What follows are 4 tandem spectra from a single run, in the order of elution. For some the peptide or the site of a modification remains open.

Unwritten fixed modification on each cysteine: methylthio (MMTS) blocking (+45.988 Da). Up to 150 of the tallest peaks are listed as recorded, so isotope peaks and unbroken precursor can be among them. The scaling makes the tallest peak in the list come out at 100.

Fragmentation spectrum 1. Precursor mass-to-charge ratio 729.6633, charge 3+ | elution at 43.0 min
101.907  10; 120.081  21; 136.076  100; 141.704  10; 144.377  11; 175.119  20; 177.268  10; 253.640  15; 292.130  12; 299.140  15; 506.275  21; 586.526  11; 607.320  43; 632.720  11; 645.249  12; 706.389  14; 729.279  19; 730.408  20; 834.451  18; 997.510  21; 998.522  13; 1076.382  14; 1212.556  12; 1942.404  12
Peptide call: CPNGQVDSNDIYQVTPAYR via the M+1 peak
Estimated probability: 90%
Elemental formula: C92H140N26O32S2; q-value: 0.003; Species: Mus musculus; Precursor neutral mass: 2185.968 Da (M+1 peak)
What each peak is:
- 175.119: y1
- 506.275: y4
- 253.640: y4²⁺
- 607.320: y5
- 706.389: y6
- 834.451: y7
- 997.510: y8
- 645.249: b6
- 1076.382: b10
- 292.130: YQ internal
- 136.076: Y immonium
- 998.522: y8 iso1

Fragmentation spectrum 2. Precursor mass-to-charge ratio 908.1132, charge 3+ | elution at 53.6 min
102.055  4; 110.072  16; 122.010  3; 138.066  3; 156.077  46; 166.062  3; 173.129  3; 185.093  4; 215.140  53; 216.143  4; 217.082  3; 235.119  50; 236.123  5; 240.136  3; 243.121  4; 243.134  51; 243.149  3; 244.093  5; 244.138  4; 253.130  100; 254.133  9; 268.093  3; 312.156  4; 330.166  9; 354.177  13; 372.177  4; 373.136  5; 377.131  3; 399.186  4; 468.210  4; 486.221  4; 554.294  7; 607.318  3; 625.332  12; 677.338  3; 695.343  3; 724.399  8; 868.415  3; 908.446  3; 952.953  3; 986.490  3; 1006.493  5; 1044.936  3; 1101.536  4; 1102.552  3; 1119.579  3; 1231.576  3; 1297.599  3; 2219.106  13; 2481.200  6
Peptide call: IESSSPSLANGHTLDLNCLVASLTPH
Estimated probability: 90%
Elemental formula: C115H188N32O40S2; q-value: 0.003; Species: Mus musculus; Precursor neutral mass: 2721.318 Da
What each peak is:
- 156.077: y1
- 253.130: y2
- 354.177: y3
- 554.294: y5
- 625.332: y6
- 724.399: y7
- 2219.106: y21
- 243.134: b2
- 330.166: b3
- 986.490: b10
- 138.066: y1-H2O
- 235.119: y2-H2O
- 952.953: y18-NH3²⁺
- 1101.536: y21-NH3²⁺
- 312.156: b3-H2O
- 399.186: b4-H2O
- 486.221: b5-H2O
- 215.140: a2
- 185.093: SP internal
- 217.082: ES internal
- 377.131: LNC internal
- 102.055: E immonium
- 110.072: H immonium
- 216.143: a2 iso1
- 236.123: y2-H2O iso1
- 244.138: b2 iso1
- 254.133: y2 iso1

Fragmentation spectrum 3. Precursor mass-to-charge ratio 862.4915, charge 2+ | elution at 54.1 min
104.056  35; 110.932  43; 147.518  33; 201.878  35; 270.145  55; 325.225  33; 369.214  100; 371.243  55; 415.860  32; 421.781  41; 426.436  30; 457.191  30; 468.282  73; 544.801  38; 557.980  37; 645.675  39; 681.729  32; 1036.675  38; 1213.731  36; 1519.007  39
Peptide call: [+27.9949]-IQVVVLSASGANSVPVR
Estimated probability: 40%
Precursor neutral mass: 1722.968 Da
What each peak is:
- 371.243: y3
- 270.145: b2
- 369.214: b3
- 468.282: b4

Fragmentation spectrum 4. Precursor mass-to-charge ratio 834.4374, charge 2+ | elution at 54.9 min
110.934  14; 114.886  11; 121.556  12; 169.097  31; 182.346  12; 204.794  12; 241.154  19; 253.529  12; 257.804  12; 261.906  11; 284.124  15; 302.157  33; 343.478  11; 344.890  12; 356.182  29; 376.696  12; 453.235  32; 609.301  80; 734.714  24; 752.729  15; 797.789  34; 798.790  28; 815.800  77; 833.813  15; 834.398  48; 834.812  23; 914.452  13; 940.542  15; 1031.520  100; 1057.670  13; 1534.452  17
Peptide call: [+27.9949]-VLDPAIPIPDPYSSR
Estimated probability: 40%
Precursor neutral mass: 1666.860 Da
What each peak is:
- 609.301: y5
- 1031.520: y9
- 241.154: b2
- 356.182: b3
- 453.235: b4
- 284.124: DPA internal

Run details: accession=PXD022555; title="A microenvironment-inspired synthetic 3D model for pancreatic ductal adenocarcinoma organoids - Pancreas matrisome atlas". Material from Mus musculus was analysed. The sample: strain: C57BL/6; material: pancreas; health: normal; extract: extracellular matrix proteins. Proteolysis: trypsin. Instrument for these spectra: Q Exactive HF-X.